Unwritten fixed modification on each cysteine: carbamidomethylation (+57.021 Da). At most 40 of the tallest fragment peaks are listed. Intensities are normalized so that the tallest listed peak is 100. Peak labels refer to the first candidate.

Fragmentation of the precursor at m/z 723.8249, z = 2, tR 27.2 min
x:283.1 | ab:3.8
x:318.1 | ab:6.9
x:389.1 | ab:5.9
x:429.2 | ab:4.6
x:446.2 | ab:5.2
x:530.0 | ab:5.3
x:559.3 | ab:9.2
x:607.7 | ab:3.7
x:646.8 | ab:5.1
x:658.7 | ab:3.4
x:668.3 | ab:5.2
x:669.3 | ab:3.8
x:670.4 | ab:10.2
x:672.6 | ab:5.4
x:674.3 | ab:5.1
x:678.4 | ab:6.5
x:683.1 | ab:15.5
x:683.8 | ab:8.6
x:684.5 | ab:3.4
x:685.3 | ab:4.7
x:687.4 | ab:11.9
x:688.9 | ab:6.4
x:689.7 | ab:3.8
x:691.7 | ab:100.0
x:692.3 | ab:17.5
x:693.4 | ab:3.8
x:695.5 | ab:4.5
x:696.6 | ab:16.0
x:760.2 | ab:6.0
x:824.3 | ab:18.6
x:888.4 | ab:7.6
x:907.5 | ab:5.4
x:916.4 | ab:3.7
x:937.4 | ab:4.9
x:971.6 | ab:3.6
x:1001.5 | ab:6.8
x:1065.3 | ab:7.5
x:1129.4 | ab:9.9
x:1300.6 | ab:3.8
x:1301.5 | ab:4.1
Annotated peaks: [(318.1, "y3"), (389.1, "b4"), (429.2, "y4-NH3"), (446.2, "y4"), (530.0, "y9++"), (559.3, "y5"), (668.3, "y12++"), (670.4, "y6-NH3"), (687.4, "y6"), (760.2, "b7"), (824.3, "y7"), (888.4, "b8"), (971.6, "y8"), (1001.5, "b9"), (1129.4, "b10"), (1300.6, "b12")]
Proposed peptides:
#1 [-17.0265]-QGGYSM[+15.9949]HQLQGNK: very high
Formula: C60H91N19O21S; Calculated monoisotopic mass: 1445.6358 Da; Precursor error: -0.4 ppm; Matched intensity: 33%; Backbone bonds with an ion: 9 of 12; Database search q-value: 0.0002; Precursor neutral mass: 1445.635 Da; Order taken from the database: G2-Y4, G11-N12

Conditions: The study's record names Mus musculus and Rattus norvegicus. Conditions of this sample: material: brain membrane fraction; treatment: affinity purification with anti-NRX3; method: Orbitrap Elite, CID top10. Proteins were cut into peptides with trypsin. MS2 resolution: low (0.5 m/z tolerance).